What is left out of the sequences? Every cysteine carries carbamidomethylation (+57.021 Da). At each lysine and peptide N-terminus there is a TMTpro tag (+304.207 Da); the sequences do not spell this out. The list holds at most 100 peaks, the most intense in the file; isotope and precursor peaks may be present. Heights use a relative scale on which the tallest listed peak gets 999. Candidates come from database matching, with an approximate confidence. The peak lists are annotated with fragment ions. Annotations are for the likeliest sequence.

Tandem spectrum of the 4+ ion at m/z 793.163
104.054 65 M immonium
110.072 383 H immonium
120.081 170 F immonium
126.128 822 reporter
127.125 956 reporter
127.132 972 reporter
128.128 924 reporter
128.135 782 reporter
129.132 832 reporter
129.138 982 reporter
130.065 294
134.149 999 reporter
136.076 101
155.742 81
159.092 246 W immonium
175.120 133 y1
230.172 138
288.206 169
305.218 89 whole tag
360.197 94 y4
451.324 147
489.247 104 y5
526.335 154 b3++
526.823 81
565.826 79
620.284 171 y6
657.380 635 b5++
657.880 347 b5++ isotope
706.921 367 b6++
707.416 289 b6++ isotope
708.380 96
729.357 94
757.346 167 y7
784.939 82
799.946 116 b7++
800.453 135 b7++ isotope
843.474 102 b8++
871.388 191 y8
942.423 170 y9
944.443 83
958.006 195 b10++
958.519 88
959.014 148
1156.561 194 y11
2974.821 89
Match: KWQFDVWSNDVTLANHMEAGGR, probability 99%
Modifications: only the fixed ones
Matched intensity: 87%
Bonds covered: 14 of 21
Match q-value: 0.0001
From protein: Adenylate cyclase type 6 (Adcy6, F8VQ52)
Location: 489-510
Order taken from the database: K1-Q3, F4-D5, N9-D10, T12-L13, A19-G21

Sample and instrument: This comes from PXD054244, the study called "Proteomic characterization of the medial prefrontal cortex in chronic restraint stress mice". The material is from Mus musculus. Sample details: material: medial prefrontal cortex. Digestion of the proteins employed trypsin. Tandem mass spectra were obtained on Orbitrap Fusion Lumos.